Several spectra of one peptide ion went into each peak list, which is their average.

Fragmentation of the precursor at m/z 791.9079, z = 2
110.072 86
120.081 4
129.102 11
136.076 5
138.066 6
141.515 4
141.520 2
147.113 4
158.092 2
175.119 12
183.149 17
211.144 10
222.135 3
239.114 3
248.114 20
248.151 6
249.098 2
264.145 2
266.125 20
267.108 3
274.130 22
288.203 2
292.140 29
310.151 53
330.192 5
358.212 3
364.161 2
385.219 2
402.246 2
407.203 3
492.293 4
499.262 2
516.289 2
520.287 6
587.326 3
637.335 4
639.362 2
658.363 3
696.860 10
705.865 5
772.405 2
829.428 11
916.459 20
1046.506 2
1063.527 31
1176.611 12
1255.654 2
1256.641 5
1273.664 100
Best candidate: ATHPIFSGNAANNLR (secure, 99%)
Modified residues: none
Chemical formula: C68H107N23O21
Matched intensity: 79%
Bonds covered: 13 of 14
Taxon: Escherichia coli
Order not fixed by the main ion series: A1-T2
Assignments: 175.119 y1 | 288.203 y2 | 402.246 y3 | 516.289 y4 | 587.326 y5 | 658.363 y6 | 772.405 y7 | 829.428 y8 | 916.459 y9 | 1063.527 y10 | 1176.611 y11 | 1273.664 y12 | 637.335 y12^2+ | 705.865 y13^2+ | 310.151 b3 | 407.203 b4 | 520.287 b5 | 158.092 y1-NH3 | 385.219 y3-NH3 | 499.262 y4-NH3 | 1046.506 y10-NH3 | 1255.654 y12-H2O | 1256.641 y12-NH3 | 696.860 y13-H2O^2+ | 292.140 b3-H2O | 492.293 a5 | 183.149 PI-CO internal | 211.144 PI internal | 239.114 TH internal | 358.212 PIF internal | 110.072 imm. H | 120.081 imm. F

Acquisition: Sample from Escherichia coli. Fragmented by HCD.